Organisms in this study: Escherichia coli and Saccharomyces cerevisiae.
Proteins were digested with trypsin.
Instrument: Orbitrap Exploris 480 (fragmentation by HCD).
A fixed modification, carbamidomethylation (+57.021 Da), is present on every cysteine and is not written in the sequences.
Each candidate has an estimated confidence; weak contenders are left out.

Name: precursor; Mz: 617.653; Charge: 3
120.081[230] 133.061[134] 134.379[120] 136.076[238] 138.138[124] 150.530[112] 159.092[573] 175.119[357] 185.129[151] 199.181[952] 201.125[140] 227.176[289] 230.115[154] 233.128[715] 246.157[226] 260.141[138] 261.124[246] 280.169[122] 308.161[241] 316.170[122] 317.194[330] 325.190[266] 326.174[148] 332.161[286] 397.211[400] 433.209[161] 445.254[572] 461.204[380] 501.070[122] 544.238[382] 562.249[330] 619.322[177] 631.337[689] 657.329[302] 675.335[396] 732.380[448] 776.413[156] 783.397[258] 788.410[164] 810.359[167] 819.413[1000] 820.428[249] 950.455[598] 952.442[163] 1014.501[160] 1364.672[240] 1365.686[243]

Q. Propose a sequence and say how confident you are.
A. {"LLPYAETLMSTWQAAR": "very high"}

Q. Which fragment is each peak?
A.
136.076 → imm Y
159.092 → imm W
175.119 → y1
199.181 → a2
227.176 → b2
233.128 → internal-PY-CO
246.157 → y2
261.124 → internal-PY
316.170 → y5^2+
317.194 → y3
332.161 → internal-PYA
433.209 → internal-TLMS
445.254 → y4
461.204 → internal-PYAE
562.249 → internal-PYAET
631.337 → y5
675.335 → internal-PYAETL
732.380 → y6
819.413 → y7
950.455 → y8
1364.672 → y12
1365.686 → y12 iso1

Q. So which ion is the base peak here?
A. The ion y7 gives the peak at m/z 819.413; it corresponds to the last 7 residues (STWQAAR), charge 1+.

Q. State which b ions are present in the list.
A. b2.

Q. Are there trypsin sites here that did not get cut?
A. Zero missed sites.